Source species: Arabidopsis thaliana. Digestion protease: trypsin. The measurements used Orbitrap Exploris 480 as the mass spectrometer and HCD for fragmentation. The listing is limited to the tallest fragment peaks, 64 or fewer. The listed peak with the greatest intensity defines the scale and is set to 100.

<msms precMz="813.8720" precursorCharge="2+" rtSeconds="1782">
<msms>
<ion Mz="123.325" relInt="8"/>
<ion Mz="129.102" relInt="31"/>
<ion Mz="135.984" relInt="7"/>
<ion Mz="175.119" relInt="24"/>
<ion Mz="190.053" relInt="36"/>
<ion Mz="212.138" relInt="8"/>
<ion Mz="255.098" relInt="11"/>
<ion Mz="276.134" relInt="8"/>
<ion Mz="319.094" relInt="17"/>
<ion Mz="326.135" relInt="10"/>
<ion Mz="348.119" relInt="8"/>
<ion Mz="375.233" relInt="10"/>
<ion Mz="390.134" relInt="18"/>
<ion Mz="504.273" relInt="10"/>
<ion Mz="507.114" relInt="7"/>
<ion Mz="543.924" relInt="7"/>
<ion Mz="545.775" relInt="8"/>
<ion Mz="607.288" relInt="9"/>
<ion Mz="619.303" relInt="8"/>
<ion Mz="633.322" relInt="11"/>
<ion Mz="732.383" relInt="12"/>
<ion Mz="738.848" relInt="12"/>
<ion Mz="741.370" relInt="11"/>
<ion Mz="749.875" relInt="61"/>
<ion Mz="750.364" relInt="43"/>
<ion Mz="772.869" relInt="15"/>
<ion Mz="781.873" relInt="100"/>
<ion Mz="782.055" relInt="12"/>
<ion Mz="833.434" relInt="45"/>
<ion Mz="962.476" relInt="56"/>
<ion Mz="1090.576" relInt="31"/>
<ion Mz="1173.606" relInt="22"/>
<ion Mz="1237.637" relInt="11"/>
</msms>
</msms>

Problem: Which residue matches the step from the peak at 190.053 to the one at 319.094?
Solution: The match is glutamate (E): gap 129.041, residue mass 129.043.

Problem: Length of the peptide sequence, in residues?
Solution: It contains 13 residues.

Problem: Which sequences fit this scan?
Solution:
1. [Acetyl]-M[Oxidation]EAM[Oxidation]KETVEESLR (secure, 99%)

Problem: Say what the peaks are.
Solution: 175.12 y1 | 190.05 b1 | 255.10 b2-64 | 276.13 internal-M[Oxidation]K | 319.09 b2 | 326.14 b3-64 | 348.12 internal-EAM[Oxidation] | 375.23 y3 | 390.13 b3 | 504.27 y4 | 619.30 y10^2 | 633.32 y5 | 732.38 y6 | 781.87 precursor-64^2 | 833.43 y7 | 962.48 y8 | 1090.58 y9 | 1173.61 y10-64

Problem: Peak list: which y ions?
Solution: y1, y3, y4, y5, y6, y7, y8, y9 and y10.

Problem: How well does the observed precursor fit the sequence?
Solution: From the calculated m/z, 813.8711, an error of +1.1 ppm follows.

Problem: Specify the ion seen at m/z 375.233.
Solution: The peak at m/z 375.233 is assigned to y3, which represents the last 3 residues (SLR), charge 1+.